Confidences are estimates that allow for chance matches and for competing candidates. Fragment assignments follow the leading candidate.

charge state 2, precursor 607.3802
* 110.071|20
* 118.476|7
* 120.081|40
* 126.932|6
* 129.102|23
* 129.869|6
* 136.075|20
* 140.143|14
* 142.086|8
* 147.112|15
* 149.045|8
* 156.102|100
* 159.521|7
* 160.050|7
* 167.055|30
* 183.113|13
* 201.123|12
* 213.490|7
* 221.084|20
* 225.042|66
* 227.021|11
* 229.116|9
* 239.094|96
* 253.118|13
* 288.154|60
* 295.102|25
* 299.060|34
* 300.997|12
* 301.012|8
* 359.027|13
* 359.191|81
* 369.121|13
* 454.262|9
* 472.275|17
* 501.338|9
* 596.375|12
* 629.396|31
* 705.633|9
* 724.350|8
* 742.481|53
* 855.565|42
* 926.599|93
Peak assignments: 147.112 [y1+ +K] | 501.338 [y5+] | 629.396 [y7+ +GA] | 742.481 [y8+ +L] | 855.565 [y9+ +I] | 926.599 [y10+ +A] | 288.154 [b2+ +SK[Lactyl]] | 359.191 [b3+ +A] | 472.275 [b4+ +I] | 129.102 [y1-H2O+] | 454.262 [b4-H2O+]
Candidate peptides:
1) SK[Lactyl]AILGALGALK | fairly high
Theoretical neutral mass: 1212.7442 Da
Explained intensity: 40%
Bonds covered: 6 of 11
Source protein: UDP-glycosyltransferase UGT5 (LOC113214833, A0A9C6XTN2)
Location: 321-332
Order taken from the database: S1-K2, G6-A7, L8-L11

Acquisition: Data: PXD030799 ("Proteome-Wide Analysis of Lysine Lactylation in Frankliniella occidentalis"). The sample material stems from Frankliniella sp. BIOUG14947-G11. Sample details: material: whole insect; extract: anti-lactyllysine immunoaffinity enrichment. Digestion was done with trypsin. Instrument: Q Exactive HF (fragmentation by HCD).